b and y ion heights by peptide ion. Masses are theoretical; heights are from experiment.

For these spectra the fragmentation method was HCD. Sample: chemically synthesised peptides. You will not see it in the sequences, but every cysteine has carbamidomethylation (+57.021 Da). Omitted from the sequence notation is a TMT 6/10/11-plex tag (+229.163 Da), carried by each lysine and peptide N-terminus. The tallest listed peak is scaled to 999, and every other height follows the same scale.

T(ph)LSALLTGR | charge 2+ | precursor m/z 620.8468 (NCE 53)
830.509;80 y8
717.425;190 y7
630.393;100 y6
559.356;100 y5
446.272;180 y4
411.184;100 b1
333.188;280 y3
232.140;310 y2
175.119;999 y1

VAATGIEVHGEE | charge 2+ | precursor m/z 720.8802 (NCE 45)
970.577;80 b8
871.509;559 b7
742.466;440 b6
629.382;999 b5
572.361;270 b4
570.252;10 y5
471.313;380 b3
471.183;230 y4
400.276;440 b2
334.124;10 y3
329.239;460 b1
148.060;70 y1

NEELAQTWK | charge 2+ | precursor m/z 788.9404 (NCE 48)
1015.526;20 b7
975.582;10 y6
914.478;90 b6
862.498;50 y5
791.461;30 y4
786.419;230 b5
715.382;350 b4
663.403;130 y3
602.298;999 b3
562.355;190 y2
473.256;619 b2
376.276;420 y1
344.213;519 b1

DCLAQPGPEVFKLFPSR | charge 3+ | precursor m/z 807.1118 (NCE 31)
1602.921;180 y12
1505.868;60 y11
1448.846;90 y10
1351.794;20 y9
1296.646;30 b10
1222.751;60 y8
1197.577;70 b9
1123.108;190 b16++
1038.069;120 y16++
1031.066;260 b14++
976.614;50 y6
971.482;130 b7
958.054;230 y15++
957.532;180 b13++
901.512;250 y14++
900.990;140 b12++
865.993;90 y13++
817.408;969 b5
801.964;999 y12++
753.438;100 y11++
724.927;210 y10++
689.349;440 b4
676.400;40 y9++
618.312;250 b3
611.879;230 y8++
562.345;60 y7++
506.272;130 y4
505.228;150 b2
488.811;40 y6++
359.204;240 y3
345.197;160 b1
262.151;20 y2
175.119;210 y1

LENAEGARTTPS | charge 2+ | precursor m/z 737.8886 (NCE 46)
1132.523;100 y11
1003.480;110 y10
914.478;270 b7
889.437;80 y9
843.441;599 b6
818.400;60 y8
786.419;539 b5
689.358;330 y7
657.377;689 b4
632.336;30 y6
586.340;999 b3
561.299;60 y5
535.793;60 b8++
472.297;629 b2
343.254;569 b1
304.150;80 y3
203.103;959 y2
106.050;20 y1